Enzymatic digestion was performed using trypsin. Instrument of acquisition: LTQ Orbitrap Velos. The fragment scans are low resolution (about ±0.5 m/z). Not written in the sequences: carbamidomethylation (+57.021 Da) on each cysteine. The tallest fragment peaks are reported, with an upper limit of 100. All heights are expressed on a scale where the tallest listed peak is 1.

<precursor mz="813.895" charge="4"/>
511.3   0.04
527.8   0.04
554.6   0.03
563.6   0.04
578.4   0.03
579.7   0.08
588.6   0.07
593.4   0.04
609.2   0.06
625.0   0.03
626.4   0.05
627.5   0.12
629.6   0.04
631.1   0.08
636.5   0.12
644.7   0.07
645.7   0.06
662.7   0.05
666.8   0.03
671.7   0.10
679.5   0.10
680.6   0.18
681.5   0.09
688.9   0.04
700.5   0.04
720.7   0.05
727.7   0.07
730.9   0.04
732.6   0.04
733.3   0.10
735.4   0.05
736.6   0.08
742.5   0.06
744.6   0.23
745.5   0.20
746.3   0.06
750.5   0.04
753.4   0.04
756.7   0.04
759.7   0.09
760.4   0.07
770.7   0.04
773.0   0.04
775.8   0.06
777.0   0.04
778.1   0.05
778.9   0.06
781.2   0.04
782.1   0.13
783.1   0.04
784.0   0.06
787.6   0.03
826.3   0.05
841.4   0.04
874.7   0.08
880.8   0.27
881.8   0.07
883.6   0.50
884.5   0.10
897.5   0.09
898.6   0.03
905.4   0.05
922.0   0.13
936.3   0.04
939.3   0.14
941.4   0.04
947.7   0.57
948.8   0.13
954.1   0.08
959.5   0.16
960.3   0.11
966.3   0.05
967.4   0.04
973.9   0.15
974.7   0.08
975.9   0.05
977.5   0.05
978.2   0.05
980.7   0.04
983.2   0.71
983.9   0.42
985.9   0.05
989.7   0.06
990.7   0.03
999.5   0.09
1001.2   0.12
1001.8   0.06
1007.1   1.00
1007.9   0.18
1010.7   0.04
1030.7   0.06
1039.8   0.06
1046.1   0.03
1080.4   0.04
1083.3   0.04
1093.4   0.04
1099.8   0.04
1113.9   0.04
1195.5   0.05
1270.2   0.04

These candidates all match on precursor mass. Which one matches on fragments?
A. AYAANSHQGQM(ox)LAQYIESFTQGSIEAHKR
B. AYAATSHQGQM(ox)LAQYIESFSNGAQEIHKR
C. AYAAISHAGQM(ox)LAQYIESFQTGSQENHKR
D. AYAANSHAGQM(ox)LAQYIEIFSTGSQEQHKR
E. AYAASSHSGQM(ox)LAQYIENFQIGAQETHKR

Candidate A. Matched b and y ions: 20 for A, 11 for B, 9 for C, 8 for D and 9 for E.

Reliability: 99%
Peak labels:
511.3,y4
753.4,y6
897.5,y8
883.6,y15 2+
947.7,y16 2+
983.2,y17 2+
959.5,y25 3+
1007.1,y27 3+
744.6,b14 2+
898.6,y8 M+1